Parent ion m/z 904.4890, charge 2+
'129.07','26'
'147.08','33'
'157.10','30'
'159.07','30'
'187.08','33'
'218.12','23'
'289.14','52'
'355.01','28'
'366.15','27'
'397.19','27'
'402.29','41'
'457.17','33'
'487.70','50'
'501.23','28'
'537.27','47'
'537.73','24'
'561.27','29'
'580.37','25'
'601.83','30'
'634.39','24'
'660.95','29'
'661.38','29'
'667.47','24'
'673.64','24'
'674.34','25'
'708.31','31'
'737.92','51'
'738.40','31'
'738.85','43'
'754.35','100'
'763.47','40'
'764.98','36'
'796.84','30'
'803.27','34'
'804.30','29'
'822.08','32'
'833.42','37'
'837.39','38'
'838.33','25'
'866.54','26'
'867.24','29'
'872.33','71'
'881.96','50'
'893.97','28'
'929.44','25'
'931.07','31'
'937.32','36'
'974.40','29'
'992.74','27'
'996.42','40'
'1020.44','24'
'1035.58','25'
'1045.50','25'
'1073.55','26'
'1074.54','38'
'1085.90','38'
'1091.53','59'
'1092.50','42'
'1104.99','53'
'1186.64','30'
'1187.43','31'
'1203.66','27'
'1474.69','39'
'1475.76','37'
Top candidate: SVFPGTQGGPLEHVIAAK
Reliability: 99%
Elemental formula: C82H130N22O24; Precursor mass error: +0.3 ppm; Matched intensity: 26%; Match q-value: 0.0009; Protein match: Serine hydroxymethyltransferase (glyA, Q111H1); Residues: 253-270; Organism: Trichodesmium erythraeum; Observed mass: 1806.963 Da; Stretches of unproven order: S1-V2, P4-G5, T6-Q7, G8-H13
Ions assigned:
'129.07','26' "y1-H2O"
'147.08','33' "y1"
'157.10','30' "?"
'159.07','30' "a2"
'187.08','33' "b2"
'218.12','23' "y2"
'289.14','52' "y3"
'355.01','28' "?"
'366.15','27' "?"
'397.19','27' "?"
'402.29','41' "y4"
'457.17','33' "?"
'487.70','50' "?"
'501.23','28' "y5"
'537.27','47' "?"
'537.73','24' "?"
'561.27','29' "a6"
'580.37','25' "?"
'601.83','30' "?"
'634.39','24' "?"
'660.95','29' "y13 2+"
'661.38','29' "?"
'667.47','24' "?"
'673.64','24' "?"
'674.34','25' "?"
'708.31','31' "?"
'737.92','51' "y15 2+"
'738.40','31' "?"
'738.85','43' "?"
'754.35','100' "?"
'763.47','40' "?"
'764.98','36' "?"
'796.84','30' "?"
'803.27','34' "?"
'804.30','29' "?"
'822.08','32' "?"
'833.42','37' "?"
'837.39','38' "?"
'838.33','25' "?"
'866.54','26' "?"
'867.24','29' "?"
'872.33','71' "?"
'881.96','50' "?"
'893.97','28' "?"
'929.44','25' "?"
'931.07','31' "?"
'937.32','36' "?"
'974.40','29' "?"
'992.74','27' "?"
'996.42','40' "?"
'1020.44','24' "?"
'1035.58','25' "?"
'1045.50','25' "?"
'1073.55','26' "y11-H2O"
'1074.54','38' "?"
'1085.90','38' "?"
'1091.53','59' "y11"
'1092.50','42' "y11 iso1"
'1104.99','53' "?"
'1186.64','30' "?"
'1187.43','31' "?"
'1203.66','27' "?"
'1474.69','39' "y15"
'1475.76','37' "y15 iso1"

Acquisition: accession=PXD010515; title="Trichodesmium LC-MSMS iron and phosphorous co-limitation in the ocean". The origin of the sample is Trichodesmium erythraeum IMS101. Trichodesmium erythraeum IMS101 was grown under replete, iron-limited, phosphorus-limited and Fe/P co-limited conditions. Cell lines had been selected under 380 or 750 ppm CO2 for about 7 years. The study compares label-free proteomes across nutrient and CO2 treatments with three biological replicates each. Experimental condition: strain: IMS101. Digestion was done with trypsin. The data come from Orbitrap Fusion. Low-resolution MS/MS; allow 0.5 m/z on fragment masses.